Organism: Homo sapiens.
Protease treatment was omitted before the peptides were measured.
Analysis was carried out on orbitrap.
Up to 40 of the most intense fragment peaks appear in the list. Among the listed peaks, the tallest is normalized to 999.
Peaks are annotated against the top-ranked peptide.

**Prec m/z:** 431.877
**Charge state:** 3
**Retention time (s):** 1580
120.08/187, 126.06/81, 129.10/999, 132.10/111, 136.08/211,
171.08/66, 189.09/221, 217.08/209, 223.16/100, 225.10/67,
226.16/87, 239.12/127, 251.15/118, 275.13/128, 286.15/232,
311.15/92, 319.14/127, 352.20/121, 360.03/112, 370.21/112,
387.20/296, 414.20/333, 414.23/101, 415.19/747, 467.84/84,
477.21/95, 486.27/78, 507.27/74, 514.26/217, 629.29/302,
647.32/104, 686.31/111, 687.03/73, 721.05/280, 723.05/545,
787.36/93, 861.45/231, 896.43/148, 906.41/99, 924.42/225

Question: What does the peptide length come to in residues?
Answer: A total of 11 residues.

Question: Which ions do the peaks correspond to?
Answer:
y1 +L	132.10
y3 +HT	370.21
y4 +H	507.27
b2 +RE	286.15
b3 +E	415.19
b4 +V	514.26
b5 +D	629.29
b6 +G	686.31
b7 +T	787.36
b8 +H	924.42
y3-H2O	352.20
b8-H2O	906.41
a3	387.20
a4	486.27
a8	896.43

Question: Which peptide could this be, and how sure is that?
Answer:
1) REEVDGTHHTL (prob. 99%)

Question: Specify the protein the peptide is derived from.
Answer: Caspase recruitment domain-containing protein 11 (CARD11, Q9BXL7), residues 855 to 865.